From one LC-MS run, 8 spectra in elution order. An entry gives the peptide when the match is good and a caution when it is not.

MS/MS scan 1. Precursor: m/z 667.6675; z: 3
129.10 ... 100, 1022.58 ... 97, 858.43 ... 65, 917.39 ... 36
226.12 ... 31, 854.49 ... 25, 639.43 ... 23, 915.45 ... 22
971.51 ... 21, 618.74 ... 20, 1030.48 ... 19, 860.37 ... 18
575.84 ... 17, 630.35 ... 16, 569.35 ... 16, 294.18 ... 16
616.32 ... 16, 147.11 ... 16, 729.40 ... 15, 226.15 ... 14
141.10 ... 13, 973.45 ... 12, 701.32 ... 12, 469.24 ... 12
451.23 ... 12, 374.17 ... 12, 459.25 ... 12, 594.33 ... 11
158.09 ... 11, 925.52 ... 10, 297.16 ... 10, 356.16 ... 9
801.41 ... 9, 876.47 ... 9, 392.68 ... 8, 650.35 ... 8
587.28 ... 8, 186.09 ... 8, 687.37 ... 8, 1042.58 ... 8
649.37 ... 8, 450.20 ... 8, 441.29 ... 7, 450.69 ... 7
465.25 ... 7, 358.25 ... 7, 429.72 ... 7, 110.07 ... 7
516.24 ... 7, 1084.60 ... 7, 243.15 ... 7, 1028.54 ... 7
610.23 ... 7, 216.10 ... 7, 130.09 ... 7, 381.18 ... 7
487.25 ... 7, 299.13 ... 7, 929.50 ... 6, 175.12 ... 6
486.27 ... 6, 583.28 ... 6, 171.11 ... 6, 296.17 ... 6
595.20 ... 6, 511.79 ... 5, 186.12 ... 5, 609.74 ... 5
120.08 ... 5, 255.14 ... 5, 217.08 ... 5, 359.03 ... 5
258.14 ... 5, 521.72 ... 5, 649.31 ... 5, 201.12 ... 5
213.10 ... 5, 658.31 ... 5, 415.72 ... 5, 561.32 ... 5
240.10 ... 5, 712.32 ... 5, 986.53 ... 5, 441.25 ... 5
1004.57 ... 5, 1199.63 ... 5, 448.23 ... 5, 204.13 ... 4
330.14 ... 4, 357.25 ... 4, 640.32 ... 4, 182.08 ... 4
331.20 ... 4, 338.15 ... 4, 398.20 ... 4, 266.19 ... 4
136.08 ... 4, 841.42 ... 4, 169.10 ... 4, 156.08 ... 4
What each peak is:
mz,ion
129.10,y1-H2O
130.09,y1-NH3
147.11,y1
186.12,b1
216.10,internal GAS
226.12,b2-NH3
243.15,b2
258.14,y2-H2O
296.17,b3-H2O
297.16,b3-NH3
392.68,b8-H2O++
429.72,y8++
450.20,b9-H2O++
450.69,b9-NH3++
469.24,internal NPKE
516.24,b5
587.28,b6
630.35,y5
701.32,b7
801.41,y7
858.43,y8
917.39,b9
971.51,y9
1030.48,b10
1084.60,y10
1199.63,y11
Shortlist:
1. [Carbamidomethyl]-KGASDANTDLIGGNPKEEK, probability 45%
2. K[Carbamidomethyl]GASDANTDLIGGNPKEEK, probability 35%
Localization is not certain.

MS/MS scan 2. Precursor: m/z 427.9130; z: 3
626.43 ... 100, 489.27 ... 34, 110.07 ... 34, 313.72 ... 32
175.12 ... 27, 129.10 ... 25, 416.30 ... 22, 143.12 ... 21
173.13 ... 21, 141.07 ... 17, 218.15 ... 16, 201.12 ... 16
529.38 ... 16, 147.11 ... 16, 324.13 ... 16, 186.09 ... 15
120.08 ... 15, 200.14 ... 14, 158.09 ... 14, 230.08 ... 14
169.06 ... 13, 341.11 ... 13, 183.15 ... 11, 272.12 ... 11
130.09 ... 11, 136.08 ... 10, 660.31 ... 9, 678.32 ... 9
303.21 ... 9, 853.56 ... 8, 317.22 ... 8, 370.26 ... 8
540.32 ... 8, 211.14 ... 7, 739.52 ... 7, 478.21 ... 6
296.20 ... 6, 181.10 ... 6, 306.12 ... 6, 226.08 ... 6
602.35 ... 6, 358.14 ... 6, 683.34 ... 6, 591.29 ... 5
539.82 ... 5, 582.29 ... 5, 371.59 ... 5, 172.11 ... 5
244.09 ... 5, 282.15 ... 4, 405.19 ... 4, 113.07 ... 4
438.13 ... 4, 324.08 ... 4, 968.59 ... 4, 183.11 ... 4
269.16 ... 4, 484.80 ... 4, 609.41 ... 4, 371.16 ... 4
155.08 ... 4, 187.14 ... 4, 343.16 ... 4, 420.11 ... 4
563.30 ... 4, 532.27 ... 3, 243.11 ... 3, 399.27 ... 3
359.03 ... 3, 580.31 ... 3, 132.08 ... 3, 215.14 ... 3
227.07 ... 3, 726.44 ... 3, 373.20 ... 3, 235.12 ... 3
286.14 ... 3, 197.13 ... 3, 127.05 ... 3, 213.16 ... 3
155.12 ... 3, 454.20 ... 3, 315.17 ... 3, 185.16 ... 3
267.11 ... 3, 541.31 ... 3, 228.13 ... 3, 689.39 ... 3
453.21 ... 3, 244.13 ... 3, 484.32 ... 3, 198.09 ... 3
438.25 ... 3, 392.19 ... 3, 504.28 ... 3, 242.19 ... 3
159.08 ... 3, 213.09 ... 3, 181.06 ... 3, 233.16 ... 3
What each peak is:
mz,ion
158.09,a2
169.06,b2-NH3
175.12,y1
186.09,b2
200.14,y3-NH3++
303.21,y2
313.72,y5++
343.16,internal DNL
358.14,internal NQD
370.26,y6++
399.27,y3-NH3
416.30,y3
484.80,y8++
529.38,y4
539.82,y9-H2O++
609.41,y5-NH3
626.43,y5
739.52,y6
853.56,y7
968.59,y8
Shortlist:
1. ANQDNLPILKR, probability 99%
Explained intensity: 36%
Cleavages seen: 9 of 10
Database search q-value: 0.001
Protein: Sodium/potassium-transporting ATPase subunit alpha-1 (ATP1A1, Q08DA1)
Protein's organism: Bos taurus

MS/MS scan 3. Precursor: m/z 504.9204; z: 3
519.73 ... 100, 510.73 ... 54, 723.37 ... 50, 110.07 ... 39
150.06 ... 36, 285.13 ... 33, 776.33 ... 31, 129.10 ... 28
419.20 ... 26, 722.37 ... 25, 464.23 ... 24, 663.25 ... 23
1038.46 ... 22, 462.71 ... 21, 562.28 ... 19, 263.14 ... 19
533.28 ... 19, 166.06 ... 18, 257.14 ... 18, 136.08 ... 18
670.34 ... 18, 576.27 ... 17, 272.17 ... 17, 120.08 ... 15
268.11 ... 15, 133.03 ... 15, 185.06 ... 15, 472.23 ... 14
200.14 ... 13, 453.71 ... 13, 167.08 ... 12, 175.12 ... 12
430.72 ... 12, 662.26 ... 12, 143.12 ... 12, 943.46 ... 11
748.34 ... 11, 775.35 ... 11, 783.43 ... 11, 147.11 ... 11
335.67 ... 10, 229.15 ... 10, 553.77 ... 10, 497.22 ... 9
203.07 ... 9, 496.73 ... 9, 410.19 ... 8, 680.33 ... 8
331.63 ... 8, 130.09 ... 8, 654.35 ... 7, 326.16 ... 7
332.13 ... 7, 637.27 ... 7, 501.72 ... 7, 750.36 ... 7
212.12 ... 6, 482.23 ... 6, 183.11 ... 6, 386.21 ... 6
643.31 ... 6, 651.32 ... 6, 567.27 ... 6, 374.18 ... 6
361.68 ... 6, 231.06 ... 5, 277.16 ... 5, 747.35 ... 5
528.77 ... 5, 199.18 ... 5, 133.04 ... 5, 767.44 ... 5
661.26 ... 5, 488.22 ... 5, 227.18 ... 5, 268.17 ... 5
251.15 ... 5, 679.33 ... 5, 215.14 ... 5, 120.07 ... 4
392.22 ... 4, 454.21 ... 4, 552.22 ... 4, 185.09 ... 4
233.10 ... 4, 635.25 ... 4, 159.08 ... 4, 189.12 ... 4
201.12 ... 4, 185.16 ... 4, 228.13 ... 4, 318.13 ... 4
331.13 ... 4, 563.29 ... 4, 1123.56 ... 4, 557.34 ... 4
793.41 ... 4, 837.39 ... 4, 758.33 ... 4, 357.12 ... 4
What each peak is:
mz,ion
110.07,imm(H)
150.06,y1
215.14,a2
263.14,y2
326.16,b5++
361.68,b6++
410.19,b7-H2O++
419.20,b7++
453.71,b8-H2O++
462.71,b8++
510.73,b9-H2O++
519.73,b9++
567.27,b10-H2O++
576.27,b10++
651.32,b5
837.39,b7
1038.46,b9
Shortlist:
1. ELRDHADSNIVIM, probability 99%
Explained intensity: 32%
Cleavages seen: 8 of 12
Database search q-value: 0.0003

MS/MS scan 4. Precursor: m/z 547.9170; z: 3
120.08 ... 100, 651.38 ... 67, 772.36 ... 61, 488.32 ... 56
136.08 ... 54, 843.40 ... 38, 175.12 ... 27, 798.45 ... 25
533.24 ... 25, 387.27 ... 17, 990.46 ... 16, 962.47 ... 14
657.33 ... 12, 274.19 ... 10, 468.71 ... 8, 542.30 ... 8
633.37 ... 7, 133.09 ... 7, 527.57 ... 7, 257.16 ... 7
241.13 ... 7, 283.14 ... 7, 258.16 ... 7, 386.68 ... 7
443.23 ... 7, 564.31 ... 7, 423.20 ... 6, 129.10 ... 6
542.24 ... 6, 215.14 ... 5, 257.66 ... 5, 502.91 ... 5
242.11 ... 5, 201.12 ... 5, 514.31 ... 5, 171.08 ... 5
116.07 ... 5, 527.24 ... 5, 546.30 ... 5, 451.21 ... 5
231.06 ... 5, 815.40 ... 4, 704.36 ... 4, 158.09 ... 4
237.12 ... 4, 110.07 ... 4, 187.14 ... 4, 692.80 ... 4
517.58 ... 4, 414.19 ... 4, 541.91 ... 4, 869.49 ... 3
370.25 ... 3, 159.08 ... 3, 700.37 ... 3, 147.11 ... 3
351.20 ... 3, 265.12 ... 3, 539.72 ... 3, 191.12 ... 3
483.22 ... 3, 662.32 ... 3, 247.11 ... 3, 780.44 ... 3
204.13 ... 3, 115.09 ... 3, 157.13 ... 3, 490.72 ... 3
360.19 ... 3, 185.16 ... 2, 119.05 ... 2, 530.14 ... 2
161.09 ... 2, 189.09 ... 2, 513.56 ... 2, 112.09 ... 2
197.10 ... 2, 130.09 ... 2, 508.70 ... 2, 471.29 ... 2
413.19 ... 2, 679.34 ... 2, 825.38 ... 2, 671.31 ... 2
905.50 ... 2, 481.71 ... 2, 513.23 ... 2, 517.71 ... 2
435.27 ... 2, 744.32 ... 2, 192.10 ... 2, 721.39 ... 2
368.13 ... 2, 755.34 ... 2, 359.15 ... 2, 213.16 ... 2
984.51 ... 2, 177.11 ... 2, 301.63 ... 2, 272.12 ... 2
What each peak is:
mz,ion
112.09,imm(R-NH3)
120.08,imm(F)
158.09,y1-NH3
175.12,y1
241.13,b2-NH3
258.16,b2
359.15,y5++
414.19,internal RPC[Carbamidomethyl]
435.27,y3
451.21,y7++
539.72,b9++
541.91,precursor-H2O+++
542.24,precursor-NH3+++
546.30,y4-H2O
564.31,y4
692.80,y11++
Shortlist:
1. TRPC[Carbamidomethyl]PEAIDEIFR with a calcium ion in place of two protons (+37.947 Da); the site is not settled, probability 40%

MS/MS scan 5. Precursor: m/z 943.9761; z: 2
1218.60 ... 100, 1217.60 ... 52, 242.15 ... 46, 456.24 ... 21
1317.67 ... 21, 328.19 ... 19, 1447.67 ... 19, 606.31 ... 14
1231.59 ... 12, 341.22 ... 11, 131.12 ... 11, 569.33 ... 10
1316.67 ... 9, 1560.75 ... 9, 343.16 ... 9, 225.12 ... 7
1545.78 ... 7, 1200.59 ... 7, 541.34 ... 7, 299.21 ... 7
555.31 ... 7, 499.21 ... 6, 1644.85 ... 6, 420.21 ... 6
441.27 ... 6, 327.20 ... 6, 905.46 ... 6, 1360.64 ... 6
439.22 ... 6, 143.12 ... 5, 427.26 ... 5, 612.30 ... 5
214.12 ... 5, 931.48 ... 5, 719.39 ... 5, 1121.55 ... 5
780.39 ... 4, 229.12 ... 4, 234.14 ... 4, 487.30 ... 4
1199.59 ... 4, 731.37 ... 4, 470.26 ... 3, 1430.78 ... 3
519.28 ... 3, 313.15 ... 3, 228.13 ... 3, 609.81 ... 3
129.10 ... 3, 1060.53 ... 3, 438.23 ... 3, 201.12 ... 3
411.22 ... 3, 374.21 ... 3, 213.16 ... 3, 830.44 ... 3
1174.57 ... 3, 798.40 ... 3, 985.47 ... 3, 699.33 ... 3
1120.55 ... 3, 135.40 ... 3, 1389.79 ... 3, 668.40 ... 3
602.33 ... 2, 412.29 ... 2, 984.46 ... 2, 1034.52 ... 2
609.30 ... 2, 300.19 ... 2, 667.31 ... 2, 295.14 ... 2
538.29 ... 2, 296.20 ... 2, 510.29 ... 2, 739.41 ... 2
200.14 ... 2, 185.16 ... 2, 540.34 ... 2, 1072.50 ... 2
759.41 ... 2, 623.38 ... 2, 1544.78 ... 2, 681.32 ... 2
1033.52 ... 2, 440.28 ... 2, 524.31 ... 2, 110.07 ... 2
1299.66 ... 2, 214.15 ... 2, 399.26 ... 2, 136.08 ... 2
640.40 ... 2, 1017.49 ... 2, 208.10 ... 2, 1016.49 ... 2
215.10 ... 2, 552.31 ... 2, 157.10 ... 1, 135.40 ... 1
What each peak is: -
Shortlist: no confident match

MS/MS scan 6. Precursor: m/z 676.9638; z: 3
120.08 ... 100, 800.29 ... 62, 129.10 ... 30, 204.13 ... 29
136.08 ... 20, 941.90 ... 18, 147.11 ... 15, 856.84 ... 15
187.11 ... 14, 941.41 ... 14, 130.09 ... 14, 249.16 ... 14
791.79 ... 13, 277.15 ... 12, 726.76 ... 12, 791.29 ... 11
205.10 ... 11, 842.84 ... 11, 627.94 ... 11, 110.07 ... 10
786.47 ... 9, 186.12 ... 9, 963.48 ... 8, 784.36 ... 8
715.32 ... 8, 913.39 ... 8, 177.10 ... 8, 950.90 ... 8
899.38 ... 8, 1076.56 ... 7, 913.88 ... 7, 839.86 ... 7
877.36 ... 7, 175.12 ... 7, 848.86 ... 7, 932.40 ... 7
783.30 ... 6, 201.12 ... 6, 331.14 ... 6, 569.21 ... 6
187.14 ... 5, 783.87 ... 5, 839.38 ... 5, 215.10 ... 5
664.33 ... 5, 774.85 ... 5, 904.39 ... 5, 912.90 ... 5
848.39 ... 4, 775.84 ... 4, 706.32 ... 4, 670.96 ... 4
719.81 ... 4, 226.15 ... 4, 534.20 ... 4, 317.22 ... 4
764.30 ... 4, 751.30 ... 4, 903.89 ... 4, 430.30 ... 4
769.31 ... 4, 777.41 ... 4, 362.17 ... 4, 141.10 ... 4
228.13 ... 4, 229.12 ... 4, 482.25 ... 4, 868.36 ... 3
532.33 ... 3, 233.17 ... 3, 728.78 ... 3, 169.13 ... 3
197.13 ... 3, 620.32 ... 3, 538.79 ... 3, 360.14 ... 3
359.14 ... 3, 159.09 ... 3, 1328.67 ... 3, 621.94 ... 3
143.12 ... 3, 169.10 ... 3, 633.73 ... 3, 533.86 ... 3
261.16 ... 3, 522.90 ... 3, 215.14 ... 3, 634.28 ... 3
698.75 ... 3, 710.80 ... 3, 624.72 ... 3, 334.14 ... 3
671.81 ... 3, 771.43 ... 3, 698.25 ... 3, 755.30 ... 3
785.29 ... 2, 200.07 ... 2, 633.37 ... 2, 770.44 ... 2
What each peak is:
mz,ion
110.07,imm(H)
120.08,imm(F)
129.10,y1-H2O
130.09,y1-NH3
147.11,y1
159.09,imm(W)
177.10,a2
186.12,y2-H2O
187.11,y2-NH3
204.13,y2
205.10,b2
317.22,y3
334.14,b3
430.30,y4
627.94,y16+++
670.96,precursor-H2O+++
671.81,y11++
706.32,y12-H2O++
715.32,y12++
774.85,y13-H2O++
791.29,b13-H2O++
791.79,b13-NH3++
800.29,b13++
839.38,y14-H2O++
839.86,y14-NH3++
856.84,b14++
903.89,y15-H2O++
904.39,y15-H2O++ isotope
912.90,y15++
913.39,y15++ isotope
932.40,y16-H2O++
941.41,y16++
941.90,y16++ isotope
Shortlist:
1. FGEEHSSNPFQWDLIGK plus a calcium ion in place of two protons (+37.947 Da), site not determined, probability 90%
Protein: Retinal-specific phospholipid-transporting ATPase ABCA4 (ABCA4, F1MWM0)
Protein's organism: Bos taurus

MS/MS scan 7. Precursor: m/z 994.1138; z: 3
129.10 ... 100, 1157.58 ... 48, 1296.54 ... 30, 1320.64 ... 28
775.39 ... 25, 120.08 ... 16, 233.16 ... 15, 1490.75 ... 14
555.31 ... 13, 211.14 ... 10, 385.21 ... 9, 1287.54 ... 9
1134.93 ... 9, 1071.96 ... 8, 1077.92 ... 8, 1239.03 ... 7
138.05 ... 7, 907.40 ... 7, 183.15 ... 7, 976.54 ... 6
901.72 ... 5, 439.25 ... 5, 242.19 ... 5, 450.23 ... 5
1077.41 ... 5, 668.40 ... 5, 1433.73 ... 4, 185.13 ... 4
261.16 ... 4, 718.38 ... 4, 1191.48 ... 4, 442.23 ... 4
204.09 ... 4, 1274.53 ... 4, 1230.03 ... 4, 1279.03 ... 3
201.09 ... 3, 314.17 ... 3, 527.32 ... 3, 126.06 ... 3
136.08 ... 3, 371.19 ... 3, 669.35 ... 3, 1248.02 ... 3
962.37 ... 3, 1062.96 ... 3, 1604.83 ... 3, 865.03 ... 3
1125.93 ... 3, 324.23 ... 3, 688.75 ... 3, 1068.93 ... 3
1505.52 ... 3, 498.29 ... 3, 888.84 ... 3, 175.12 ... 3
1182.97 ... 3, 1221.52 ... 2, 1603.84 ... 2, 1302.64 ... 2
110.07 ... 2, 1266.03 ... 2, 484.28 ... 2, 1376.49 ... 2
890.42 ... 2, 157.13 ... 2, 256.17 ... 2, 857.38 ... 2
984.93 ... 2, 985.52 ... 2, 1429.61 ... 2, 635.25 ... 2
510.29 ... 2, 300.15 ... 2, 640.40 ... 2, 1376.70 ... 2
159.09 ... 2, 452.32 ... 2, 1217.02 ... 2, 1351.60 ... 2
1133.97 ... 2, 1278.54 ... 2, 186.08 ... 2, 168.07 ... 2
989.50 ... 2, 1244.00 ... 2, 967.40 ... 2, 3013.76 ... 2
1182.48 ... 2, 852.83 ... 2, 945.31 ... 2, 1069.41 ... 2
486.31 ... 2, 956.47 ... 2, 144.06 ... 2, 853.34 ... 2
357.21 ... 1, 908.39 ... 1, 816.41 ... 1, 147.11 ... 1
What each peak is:
mz,ion
120.08,imm(F)
233.16,a2
261.16,b2
486.31,b4
907.40,y26+++
945.31,y9
1351.60,b26-NH3++
1376.49,y14
1505.52,y15
Shortlist:
1. FLKPLIDTEFSAIEGSGTESGPTDSTQD and a calcium ion in place of two protons (+37.947 Da), position not fixed by the fragments, probability 40%

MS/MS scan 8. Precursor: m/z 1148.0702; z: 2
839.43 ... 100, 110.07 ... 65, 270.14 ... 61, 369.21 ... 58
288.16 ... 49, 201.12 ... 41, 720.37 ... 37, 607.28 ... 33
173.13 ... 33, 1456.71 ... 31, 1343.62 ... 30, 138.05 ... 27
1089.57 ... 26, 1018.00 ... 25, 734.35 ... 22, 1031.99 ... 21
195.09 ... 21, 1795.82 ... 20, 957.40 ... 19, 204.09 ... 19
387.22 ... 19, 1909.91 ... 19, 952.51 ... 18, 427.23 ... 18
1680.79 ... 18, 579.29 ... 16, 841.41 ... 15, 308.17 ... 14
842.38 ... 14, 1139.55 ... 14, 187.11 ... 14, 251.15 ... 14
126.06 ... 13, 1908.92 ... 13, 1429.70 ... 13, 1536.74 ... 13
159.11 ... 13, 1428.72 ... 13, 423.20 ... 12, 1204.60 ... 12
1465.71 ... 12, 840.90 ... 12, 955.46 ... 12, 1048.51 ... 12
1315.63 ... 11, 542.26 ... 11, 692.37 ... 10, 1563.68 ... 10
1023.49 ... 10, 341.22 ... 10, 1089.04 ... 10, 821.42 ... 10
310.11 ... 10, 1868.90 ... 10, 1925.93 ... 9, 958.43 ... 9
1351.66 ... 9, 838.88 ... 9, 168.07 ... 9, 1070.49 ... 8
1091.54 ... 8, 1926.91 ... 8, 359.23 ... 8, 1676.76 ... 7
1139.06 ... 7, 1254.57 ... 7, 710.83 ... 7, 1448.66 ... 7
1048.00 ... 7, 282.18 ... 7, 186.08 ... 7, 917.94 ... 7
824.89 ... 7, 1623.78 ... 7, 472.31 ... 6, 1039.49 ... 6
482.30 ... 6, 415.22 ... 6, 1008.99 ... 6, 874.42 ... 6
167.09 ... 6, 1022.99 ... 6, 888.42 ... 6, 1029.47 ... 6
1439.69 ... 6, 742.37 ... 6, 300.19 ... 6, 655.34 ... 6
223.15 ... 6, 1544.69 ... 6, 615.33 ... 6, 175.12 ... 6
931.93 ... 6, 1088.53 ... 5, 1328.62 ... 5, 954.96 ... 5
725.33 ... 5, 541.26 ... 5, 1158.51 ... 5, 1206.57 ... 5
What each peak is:
mz,ion
110.07,imm(H)
159.11,internal SV-CO
167.09,internal GH-CO
173.13,a2
187.11,internal SV
195.09,internal GH
201.12,b2
223.15,internal HL-CO
251.15,internal HL
270.14,b3-H2O
282.18,internal LSV-H2O
288.16,b3
300.19,internal LSV
308.17,internal GHI
310.11,internal DGH
359.23,a4
369.21,b4-H2O
387.22,b4
415.22,internal SVLD
423.20,internal LDGH
427.23,y4
482.30,b5-H2O
542.26,y5
607.28,internal PSLDGH
615.33,b6
655.34,y6
742.37,y7
821.42,y8-H2O
839.43,y8
840.90,y16++
841.41,y16++ isotope
952.51,y9
954.96,y18++
955.46,y18++ isotope
1022.99,b20-H2O++
1023.49,b20-NH3++
1031.99,b20++
1039.49,y20-NH3++
1048.00,y20++
1088.53,b21++
1089.04,b21++ isotope
1089.57,y10
1091.54,b11
1139.06,precursor-H2O++
1139.55,precursor-NH3++
1204.60,y11
1206.57,b12
1315.63,a13
1343.62,b13
1351.66,y12
1428.72,a14
1439.69,b14-NH3
1456.71,b14
1465.71,y13
1536.74,y14
1623.78,y15
1680.79,y16
1795.82,y17
1868.90,b18
1908.92,y18
1909.91,y18 isotope
1925.93,b19
Shortlist:
1. SLSVLDGSANFDHLPSLDGHIT, probability 99%
Explained intensity: 73%
Cleavages seen: 20 of 21
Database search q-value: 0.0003

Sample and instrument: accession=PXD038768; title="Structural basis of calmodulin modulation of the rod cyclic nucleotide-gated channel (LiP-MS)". The sample was prepared from Bos taurus. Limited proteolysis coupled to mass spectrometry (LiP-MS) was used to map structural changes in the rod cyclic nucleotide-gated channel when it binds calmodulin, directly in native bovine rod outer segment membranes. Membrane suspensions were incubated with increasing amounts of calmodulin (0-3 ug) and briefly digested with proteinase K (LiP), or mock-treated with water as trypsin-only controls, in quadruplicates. Rod outer segments in LiP buffer, calmodulin titration, 5 min proteinase K or water, boiled, deoxycholate, TCEP/iodoacetamide, trypsin/Lys-C, C18 cleanup; Easy-nLC 1200 C18 120 min gradient, Orbitrap Exploris 480, 41-window DIA; pooled DDA for library. The sample: material: rod outer segment membranes. The protein sample was treated with trypsin for digestion. How were the spectra acquired? On Orbitrap Exploris 480, using HCD.